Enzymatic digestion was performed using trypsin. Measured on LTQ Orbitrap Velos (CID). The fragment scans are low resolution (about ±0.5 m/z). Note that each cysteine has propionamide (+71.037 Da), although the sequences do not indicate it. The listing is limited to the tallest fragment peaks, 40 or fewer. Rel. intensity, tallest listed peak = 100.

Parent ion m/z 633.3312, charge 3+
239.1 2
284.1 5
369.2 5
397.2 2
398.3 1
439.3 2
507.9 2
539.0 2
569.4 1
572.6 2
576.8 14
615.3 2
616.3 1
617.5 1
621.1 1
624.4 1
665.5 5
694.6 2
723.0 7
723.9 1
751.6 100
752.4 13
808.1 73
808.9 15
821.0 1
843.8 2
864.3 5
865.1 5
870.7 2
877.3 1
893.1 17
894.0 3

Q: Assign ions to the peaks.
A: 507.9 (y8++) | 665.5 (y10++ +WE) | 723.0 (y11++ +D) | 751.6 (y12++ +G) | 808.1 (y13++ +I) | 539.0 (y13+++) | 864.3 (y14++ +I) | 576.8 (y14+++) | 893.1 (y15++ +G) | 284.1 (b3 +LGI) | 397.2 (b4 +I) | 369.2 (a4)

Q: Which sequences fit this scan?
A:
- LGIIGDWEHPYLTLDR | 99%

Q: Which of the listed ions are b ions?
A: b3 and b4.